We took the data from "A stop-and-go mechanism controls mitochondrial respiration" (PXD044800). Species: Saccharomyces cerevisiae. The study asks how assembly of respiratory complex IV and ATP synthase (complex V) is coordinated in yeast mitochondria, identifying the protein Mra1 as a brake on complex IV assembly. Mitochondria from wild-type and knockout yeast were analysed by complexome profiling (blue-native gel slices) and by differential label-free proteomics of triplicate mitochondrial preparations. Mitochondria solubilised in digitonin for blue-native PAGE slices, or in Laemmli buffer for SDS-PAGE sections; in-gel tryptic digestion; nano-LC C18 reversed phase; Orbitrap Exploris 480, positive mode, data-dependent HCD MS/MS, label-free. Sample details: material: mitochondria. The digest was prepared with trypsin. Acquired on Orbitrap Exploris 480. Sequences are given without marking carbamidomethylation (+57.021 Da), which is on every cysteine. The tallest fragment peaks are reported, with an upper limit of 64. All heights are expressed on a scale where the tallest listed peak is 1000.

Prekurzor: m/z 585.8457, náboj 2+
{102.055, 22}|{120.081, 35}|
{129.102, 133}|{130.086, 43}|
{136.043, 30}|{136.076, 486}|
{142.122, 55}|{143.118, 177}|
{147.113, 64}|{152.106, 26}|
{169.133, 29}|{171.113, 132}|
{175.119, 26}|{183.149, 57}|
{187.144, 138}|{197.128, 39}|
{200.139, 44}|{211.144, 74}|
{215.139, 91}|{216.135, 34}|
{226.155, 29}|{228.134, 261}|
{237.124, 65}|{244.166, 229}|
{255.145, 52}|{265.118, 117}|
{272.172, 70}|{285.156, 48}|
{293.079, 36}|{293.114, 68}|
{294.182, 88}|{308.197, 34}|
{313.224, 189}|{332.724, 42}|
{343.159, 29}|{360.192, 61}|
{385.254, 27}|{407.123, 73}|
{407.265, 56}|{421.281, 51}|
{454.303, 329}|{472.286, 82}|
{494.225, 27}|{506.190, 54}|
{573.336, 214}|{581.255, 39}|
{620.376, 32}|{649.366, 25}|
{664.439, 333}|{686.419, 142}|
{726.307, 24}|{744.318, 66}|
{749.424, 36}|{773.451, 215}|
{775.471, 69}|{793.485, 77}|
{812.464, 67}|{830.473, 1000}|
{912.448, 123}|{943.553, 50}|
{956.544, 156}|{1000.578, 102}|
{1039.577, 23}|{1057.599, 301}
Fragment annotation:
ion	m/z
a2	143.118
b2	171.113
y1	175.119
internal LP-CO	183.149
a3	200.139
internal LP	211.144
b3	228.134
y2-NH3	255.145
y2	272.172
internal GGIG	285.156
y3	385.254
y4	472.286
y5	573.336
y6	686.419
y7	773.451
y8-H2O	812.464
y8	830.473
y9	943.553
y10	1000.578
y11	1057.599
Top hit: LGGIGSLTSLPR - 99%
Calculated monoisotopic mass: 1169.6768 Da | Error: +0.0 ppm | Cleavages seen: 11 of 11 | Protein's organism: Saccharomyces cerevisiae | Order not fixed by the main ion series: none
Further peaks fit a co-eluting peptide: LTYEPIPLPK, 2+, precursor 585.84. Ions: y1 147.113, b2 215.139, y2 244.166, y4 454.303, y6 664.439, y7 793.485, y8 956.544